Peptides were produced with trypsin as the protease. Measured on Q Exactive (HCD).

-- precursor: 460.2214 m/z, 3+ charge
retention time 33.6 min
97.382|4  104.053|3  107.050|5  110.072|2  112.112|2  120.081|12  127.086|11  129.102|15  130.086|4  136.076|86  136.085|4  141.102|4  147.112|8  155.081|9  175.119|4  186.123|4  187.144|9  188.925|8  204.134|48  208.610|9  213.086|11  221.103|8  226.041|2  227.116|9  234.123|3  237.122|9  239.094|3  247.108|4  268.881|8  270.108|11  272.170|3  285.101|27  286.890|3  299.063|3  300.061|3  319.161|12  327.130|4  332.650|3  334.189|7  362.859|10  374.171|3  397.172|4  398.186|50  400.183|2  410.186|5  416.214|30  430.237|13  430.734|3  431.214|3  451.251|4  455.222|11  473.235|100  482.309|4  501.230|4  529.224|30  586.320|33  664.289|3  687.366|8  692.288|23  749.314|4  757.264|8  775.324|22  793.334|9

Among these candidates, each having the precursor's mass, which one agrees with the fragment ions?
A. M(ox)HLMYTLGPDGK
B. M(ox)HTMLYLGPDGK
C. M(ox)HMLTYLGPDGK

A (M(ox)HLMYTLGPDGK). The b and y ion matches total 15 for A, 11 for B and 12 for C.

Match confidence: 0.99
Annotated peaks: {"Imm-M": 104.053, "Imm-H": 110.072, "internal-GP-28": 127.086, "y1-18": 129.102, "y1-17": 130.086, "Imm-Y": 136.076, "y1": 147.112, "internal-GP": 155.081, "y2-18": 186.123, "y2": 204.134, "y4^2+": 208.610, "internal-PD": 213.086, "b2-64": 221.103, "y5^2+": 237.122, "internal-GPD": 270.108, "b2": 285.101, "y3": 319.161, "internal-GPDG": 327.130, "b3-64": 334.189, "b6^2+": 397.172, "b3": 398.186, "y4": 416.214, "y5-18": 455.222, "y5": 473.235, "a4": 501.230, "b4": 529.224, "y6": 586.320, "a5": 664.289, "y7": 687.366, "b5": 692.288, "b6-18": 775.324, "b6": 793.334}